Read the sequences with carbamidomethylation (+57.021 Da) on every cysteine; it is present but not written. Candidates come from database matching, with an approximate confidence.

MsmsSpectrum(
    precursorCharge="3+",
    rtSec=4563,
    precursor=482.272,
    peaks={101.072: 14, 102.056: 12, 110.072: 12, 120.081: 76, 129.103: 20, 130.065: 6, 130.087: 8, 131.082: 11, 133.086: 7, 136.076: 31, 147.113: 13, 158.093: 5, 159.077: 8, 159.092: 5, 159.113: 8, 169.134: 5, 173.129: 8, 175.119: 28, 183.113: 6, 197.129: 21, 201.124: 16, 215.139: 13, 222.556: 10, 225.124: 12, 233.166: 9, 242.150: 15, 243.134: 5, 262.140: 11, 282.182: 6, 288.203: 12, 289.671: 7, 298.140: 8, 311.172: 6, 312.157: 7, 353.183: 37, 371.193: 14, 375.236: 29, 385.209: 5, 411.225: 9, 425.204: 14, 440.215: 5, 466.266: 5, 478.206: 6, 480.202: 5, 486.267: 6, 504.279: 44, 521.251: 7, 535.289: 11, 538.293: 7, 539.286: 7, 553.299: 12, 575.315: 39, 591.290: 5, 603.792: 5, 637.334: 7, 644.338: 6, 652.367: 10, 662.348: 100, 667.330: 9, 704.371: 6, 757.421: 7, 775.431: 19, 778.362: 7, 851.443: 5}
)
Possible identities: {"ELQLSVLSAESLR": "99%"}
Molecular formula: C62H109N17O22; Monoisotopic mass: 1443.7933 Da; Share of listed intensity explained: 55%; Bonds covered: 9 of 12; Protein: Phosphatidylinositol 4-phosphate 3-kinase C2 domain-containing subunit alpha (PIK3C2A, O00443); Protein positions: 1641-1653; Taxon: Homo sapiens; Order not fixed by the main ion series: E1-L2, L4-V6
Marked peaks:
immonium Q: 101.072
a1: 102.056
internal-SA-CO: 131.082
y1-NH3: 158.093
internal-SA: 159.077
internal-LS-CO: 173.129
y1: 175.119
internal-LS-H2O: 183.113
internal-LS: 201.124
a2: 215.139
b2-H2O: 225.124
internal-LQ: 242.150
b2: 243.134
y2: 288.203
b3-H2O: 353.183
b3: 371.193
y3: 375.236
b4-H2O: 466.266
y4-H2O: 486.267
y4: 504.279
b5-H2O: 553.299
y5: 575.315
y6-H2O: 644.338
b6-H2O: 652.367
y6: 662.348
y7-H2O: 757.421
y7: 775.431

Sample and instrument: Sampled organism(s): Homo sapiens. Recorded for this sample: material: kidney tissue; method: LC-MS/MS, Q Exactive HF. Digestion protease: trypsin. Which fragmentation method? HCD.